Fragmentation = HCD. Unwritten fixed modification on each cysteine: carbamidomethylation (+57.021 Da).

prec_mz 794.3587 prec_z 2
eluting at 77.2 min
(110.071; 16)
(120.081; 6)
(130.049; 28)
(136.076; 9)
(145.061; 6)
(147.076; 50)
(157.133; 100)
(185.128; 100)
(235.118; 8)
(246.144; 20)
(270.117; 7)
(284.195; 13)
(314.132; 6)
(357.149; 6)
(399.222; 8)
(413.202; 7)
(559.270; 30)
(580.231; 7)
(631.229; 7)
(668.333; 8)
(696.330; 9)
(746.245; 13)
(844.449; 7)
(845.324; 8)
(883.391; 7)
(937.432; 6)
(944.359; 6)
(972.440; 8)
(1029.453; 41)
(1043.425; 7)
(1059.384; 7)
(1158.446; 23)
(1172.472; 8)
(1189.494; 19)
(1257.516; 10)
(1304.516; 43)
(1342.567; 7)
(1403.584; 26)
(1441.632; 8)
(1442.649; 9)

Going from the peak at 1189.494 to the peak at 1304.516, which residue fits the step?
Here the gap is 115.022, a match for aspartate (D) with its residue mass of 115.027.

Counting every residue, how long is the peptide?
14 amino acid residues.

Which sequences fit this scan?
AIVDCGFEHPSEVQ
Probability: 0.99
Other possibilities: none close

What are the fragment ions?
imm(H) at 110.071, imm(F) at 120.081, y1-NH3+ at 130.049, y1+ at 147.076, a2+ at 157.133, b2+ at 185.128, int(HP) at 235.118, y2+ at 246.144, b3+ at 284.195, int(PSE) at 314.132, b4+ at 399.222, int(PSEV) at 413.202, y5+ at 559.270, y6+ at 696.330, y8+ at 972.440, y10-NH3+ at 1172.472, y10+ at 1189.494, y11+ at 1304.516, b12+ at 1342.567, y12+ at 1403.584, b13+ at 1441.632

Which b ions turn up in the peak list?
b2, b3, b4, b12 and b13.

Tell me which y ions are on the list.
y1, y2, y5, y6, y8, y10, y11 and y12.

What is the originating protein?
ATP-dependent RNA helicase DDX39A (DDX39A, O00148), residues 58 to 71 (not unique: other genes encoding it, 1).